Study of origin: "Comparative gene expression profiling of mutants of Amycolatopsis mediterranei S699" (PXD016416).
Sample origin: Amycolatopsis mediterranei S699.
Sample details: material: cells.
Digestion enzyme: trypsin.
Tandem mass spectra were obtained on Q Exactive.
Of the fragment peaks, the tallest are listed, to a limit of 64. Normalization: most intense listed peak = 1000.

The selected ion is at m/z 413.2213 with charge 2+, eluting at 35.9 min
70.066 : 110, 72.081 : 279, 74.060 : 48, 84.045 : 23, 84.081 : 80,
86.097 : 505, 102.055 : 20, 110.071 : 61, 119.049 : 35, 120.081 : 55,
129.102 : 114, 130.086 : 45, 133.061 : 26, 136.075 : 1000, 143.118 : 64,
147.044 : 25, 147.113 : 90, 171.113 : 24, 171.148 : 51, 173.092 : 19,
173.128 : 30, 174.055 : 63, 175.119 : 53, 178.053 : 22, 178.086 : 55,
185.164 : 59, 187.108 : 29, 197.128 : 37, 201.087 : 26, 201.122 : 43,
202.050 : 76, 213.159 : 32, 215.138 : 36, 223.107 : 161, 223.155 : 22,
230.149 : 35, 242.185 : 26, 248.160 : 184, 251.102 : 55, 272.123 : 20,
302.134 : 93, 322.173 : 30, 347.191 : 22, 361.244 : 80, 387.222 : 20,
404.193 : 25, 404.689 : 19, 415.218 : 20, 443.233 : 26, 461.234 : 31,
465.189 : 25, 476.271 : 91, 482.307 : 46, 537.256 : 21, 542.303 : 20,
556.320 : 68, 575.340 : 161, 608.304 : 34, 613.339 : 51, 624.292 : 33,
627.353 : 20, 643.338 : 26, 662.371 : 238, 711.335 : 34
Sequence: YSVDITK (confidence 99%)
Molecular formula: C37H60N8O13; Error: +0.1 ppm; Bonds covered: 6 of 6; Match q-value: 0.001; Order taken from the database: none
Matched peaks:
70.066 : 110 [?], 72.081 : 279 [immonium V], 74.060 : 48 [immonium T], 84.045 : 23 [?], 84.081 : 80 [immonium K-NH3],
86.097 : 505 [immonium L/I], 102.055 : 20 [?], 110.071 : 61 [?], 119.049 : 35 [?], 120.081 : 55 [?],
129.102 : 114 [y1-H2O], 130.086 : 45 [y1-NH3], 133.061 : 26 [?], 136.075 : 1000 [immonium Y], 143.118 : 64 [?],
147.044 : 25 [?], 147.113 : 90 [y1], 171.113 : 24 [?], 171.148 : 51 [?], 173.092 : 19 [?],
173.128 : 30 [?], 174.055 : 63 [?], 175.119 : 53 [?], 178.053 : 22 [?], 178.086 : 55 [?],
185.164 : 59 [?], 187.108 : 29 [internal SV], 197.128 : 37 [internal IT-H2O], 201.087 : 26 [?], 201.122 : 43 [?],
202.050 : 76 [?], 213.159 : 32 [?], 215.138 : 36 [internal IT], 223.107 : 161 [a2], 223.155 : 22 [?],
230.149 : 35 [y2-H2O], 242.185 : 26 [?], 248.160 : 184 [y2], 251.102 : 55 [b2], 272.123 : 20 [?],
302.134 : 93 [internal SVD], 322.173 : 30 [a3], 347.191 : 22 [?], 361.244 : 80 [y3], 387.222 : 20 [?],
404.193 : 25 [?], 404.689 : 19 [?], 415.218 : 20 [internal SVDI], 443.233 : 26 [?], 461.234 : 31 [?],
465.189 : 25 [?], 476.271 : 91 [y4], 482.307 : 46 [?], 537.256 : 21 [?], 542.303 : 20 [?],
556.320 : 68 [?], 575.340 : 161 [y5], 608.304 : 34 [?], 613.339 : 51 [?], 624.292 : 33 [?],
627.353 : 20 [?], 643.338 : 26 [?], 662.371 : 238 [y6], 711.335 : 34 [?]